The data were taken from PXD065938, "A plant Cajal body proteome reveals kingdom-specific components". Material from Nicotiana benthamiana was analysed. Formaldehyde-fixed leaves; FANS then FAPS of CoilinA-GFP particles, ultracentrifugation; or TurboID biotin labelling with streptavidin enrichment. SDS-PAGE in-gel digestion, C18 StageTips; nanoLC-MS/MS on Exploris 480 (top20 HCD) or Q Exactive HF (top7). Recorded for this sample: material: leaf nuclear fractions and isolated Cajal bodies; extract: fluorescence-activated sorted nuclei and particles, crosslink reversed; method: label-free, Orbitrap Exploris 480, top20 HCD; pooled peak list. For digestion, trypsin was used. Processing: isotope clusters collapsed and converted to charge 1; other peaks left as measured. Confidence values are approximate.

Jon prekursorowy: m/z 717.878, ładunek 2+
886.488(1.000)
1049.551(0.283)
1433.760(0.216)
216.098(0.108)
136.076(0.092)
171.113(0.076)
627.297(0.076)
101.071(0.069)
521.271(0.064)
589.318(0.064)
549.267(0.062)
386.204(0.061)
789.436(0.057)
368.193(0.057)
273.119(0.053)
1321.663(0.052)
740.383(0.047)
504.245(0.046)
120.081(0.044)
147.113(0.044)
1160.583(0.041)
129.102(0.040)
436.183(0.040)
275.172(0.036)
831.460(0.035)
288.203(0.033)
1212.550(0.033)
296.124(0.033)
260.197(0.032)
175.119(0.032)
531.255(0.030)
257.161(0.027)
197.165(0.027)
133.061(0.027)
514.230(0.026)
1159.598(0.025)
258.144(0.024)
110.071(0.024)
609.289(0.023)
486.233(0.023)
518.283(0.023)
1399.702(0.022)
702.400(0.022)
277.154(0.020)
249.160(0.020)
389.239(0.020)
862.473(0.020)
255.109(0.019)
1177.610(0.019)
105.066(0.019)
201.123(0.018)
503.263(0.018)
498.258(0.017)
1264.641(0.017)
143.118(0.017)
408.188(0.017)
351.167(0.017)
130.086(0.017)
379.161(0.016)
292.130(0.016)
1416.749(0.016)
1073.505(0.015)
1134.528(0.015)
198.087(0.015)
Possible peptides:
1) LGSQYPSIAEEIK (low, 50%)
2) IGSQYPSIAEEIK (low, 50%)
Leucine and isoleucine cannot be told apart here.
Precursor neutral mass: 1433.741 Da
Peak annotations, taking the likeliest candidate: {"147.113": "y1+", "260.197": "y2+", "389.239": "y3+", "518.283": "y4+", "589.318": "y5+", "702.400": "y6+", "789.436": "y7+", "886.488": "y8+", "1049.551": "y9+", "1177.610": "y10+", "1264.641": "y11+", "1321.663": "y12+", "171.113": "b2+", "258.144": "b3+", "386.204": "b4+", "549.267": "b5+", "129.102": "y1-H2O+", "130.086": "y1-NH3+", "1159.598": "y10-H2O+", "1160.583": "y10-NH3+", "368.193": "b4-H2O+", "531.255": "b5-H2O+", "143.118": "a2+", "521.271": "a5+", "198.087": "int. SQ-H2O", "201.123": "int. SI", "216.098": "int. SQ", "255.109": "int. GSQ-H2O", "273.119": "int. GSQ", "292.130": "int. QY", "379.161": "int. SQY", "436.183": "int. GSQY", "498.258": "int. PSIAE", "627.297": "int. PSIAEE", "101.071": "immonium Q", "136.076": "immonium Y"}